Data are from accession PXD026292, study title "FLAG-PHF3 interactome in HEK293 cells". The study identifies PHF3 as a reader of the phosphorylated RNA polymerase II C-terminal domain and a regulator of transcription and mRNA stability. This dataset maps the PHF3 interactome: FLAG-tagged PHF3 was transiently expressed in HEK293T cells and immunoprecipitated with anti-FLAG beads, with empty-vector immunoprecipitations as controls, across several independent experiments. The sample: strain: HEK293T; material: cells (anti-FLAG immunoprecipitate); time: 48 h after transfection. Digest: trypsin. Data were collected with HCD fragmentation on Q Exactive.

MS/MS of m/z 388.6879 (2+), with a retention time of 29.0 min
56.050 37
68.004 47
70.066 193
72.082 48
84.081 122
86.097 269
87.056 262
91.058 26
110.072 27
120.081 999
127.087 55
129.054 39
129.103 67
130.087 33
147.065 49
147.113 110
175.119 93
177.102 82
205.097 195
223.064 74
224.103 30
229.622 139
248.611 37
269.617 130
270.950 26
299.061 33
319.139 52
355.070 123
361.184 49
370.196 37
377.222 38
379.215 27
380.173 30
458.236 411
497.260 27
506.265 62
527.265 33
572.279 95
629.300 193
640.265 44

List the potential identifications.
FGNPGER
Chance of being right: 0.98
Could also be: none close

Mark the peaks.
imm. F = 120.081, y4 = 458.236, imm. N = 87.056, b2 = 205.097, y6 = 629.300, imm. P = 70.066, y4 2+ = 229.622, y5 = 572.279, y1 = 175.119, a2 = 177.102, b3 = 319.139, y3 = 361.184, precursor-NH3 2+ = 380.173

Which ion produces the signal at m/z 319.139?
At m/z 319.139: b3, corresponding to the first 3 residues (FGN), charge 1+.

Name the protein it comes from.
Probable ATP-dependent RNA helicase DDX17 (DDX17, Q92841), residues 110 to 116.